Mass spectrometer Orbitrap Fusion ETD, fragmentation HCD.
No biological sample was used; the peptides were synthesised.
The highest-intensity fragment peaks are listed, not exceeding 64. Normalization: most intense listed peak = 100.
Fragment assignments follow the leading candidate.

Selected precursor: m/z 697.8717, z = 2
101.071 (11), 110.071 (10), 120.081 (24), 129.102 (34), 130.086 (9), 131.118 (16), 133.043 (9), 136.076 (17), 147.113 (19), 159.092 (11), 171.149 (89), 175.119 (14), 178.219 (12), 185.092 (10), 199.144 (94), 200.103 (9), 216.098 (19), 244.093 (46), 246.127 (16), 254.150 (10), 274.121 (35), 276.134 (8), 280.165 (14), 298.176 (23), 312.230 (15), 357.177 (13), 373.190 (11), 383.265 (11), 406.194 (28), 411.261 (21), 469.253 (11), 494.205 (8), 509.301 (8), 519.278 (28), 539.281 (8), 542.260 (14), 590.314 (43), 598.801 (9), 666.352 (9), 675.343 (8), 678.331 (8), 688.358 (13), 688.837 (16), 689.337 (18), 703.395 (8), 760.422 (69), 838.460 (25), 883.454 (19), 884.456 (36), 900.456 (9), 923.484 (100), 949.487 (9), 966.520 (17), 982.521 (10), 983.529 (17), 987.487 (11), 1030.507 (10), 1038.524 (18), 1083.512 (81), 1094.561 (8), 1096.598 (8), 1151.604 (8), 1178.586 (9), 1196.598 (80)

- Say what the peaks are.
  * 147.113 = y1
* 406.194 = y4
* 519.278 = y5
* 590.314 = y6
* 703.395 = y7
* 760.422 = y8
* 923.484 = y9
* 1083.512 = y10
* 542.260 = y10^2
* 1196.598 = y11
* 598.801 = y11^2
* 199.144 = b2
* 312.230 = b3
* 129.102 = y1-18
* 130.086 = y1-17
* 1178.586 = y11-18
* 171.149 = a2
* 246.127 = int(LC(cam)-28)
* 274.121 = int(LC(cam))
* 373.190 = int(VLC(cam))
* 494.205 = int(LC(cam)YG)
* 133.043 = C(cam) immonium
* 136.076 = Y immonium

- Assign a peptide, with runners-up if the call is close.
  VVLC(cam)YGIALGSDK
Estimated confidence: firm

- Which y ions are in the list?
  y1, y4, y5, y6, y7, y8, y9, y10 and y11.